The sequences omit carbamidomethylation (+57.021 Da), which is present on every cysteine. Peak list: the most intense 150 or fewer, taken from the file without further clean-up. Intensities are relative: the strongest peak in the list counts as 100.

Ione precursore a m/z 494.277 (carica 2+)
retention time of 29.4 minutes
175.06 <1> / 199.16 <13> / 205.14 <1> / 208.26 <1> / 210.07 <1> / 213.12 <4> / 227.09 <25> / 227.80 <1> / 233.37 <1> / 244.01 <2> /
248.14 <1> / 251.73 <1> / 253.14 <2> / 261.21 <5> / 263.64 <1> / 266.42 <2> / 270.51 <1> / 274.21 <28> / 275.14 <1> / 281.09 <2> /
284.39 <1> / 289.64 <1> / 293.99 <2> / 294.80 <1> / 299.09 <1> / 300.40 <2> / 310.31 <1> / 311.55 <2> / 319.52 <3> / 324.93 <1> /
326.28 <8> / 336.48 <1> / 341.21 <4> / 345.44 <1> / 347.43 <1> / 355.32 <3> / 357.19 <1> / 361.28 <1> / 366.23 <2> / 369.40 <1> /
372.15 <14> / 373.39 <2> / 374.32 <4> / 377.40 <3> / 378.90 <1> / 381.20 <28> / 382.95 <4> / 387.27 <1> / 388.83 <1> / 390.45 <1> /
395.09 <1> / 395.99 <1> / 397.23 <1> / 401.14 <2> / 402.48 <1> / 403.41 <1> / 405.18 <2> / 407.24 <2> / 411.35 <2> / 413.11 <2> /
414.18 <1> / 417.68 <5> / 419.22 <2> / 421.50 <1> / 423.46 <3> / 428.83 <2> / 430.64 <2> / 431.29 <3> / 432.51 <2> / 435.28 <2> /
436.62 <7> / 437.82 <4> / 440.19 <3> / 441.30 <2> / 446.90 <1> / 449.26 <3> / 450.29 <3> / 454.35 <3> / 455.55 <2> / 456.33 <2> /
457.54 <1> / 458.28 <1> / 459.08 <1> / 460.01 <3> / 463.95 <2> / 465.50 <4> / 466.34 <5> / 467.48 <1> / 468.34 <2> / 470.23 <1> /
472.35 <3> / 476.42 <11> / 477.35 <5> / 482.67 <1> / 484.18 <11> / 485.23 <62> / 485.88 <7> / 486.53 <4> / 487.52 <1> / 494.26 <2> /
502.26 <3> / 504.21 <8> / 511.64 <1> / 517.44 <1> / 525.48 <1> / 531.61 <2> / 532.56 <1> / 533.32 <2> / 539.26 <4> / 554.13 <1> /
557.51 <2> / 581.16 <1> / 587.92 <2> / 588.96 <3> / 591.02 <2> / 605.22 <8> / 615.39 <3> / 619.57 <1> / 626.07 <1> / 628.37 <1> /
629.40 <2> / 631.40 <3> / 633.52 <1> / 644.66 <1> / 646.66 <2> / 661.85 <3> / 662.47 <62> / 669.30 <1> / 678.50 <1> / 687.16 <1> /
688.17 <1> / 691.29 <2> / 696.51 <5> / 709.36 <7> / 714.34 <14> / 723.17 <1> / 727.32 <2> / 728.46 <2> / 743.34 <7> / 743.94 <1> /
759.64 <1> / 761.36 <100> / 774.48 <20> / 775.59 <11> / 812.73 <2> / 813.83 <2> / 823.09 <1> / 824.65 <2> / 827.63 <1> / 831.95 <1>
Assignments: 274.21 (y2 +VR), 504.21 (y4 +N[Deamidated]D), 605.22 (y5 +T), 662.47 (y6 +G), 761.36 (y7 +V), 381.20 (y7++), 227.09 (b2 +LL), 326.28 (b3 +V), 484.18 (b5 +GT), 714.34 (b7 +N[Deamidated]D), 743.34 (y7-H2O), 466.34 (b5-H2O), 199.16 (a2), 372.15 (y3-NH3 or y7-H2O++), 485.23 (precursor-H2O++), 467.48 (b5-H2O isotope)
Possible identities:
- LLVGTN[Deamidated]DVR | 0.95
Calculated monoisotopic mass: 986.5397 Da
Cleavages seen: 5 of 8
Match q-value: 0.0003
Precursor neutral mass: 986.539 Da

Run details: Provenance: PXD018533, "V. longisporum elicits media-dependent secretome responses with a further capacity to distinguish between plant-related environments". The origin of the sample is Verticillium longisporum. Sample conditions: strain: Vl43; material: culture supernatant (exoproteome); medium: simulated xylem medium; time: 4 days in test medium after 4 days pre-culture. The protease used was trypsin. Peptides were fragmented with CID and the spectra were recorded on LTQ Orbitrap Velos. Fragment m/z values are accurate only to about 0.5.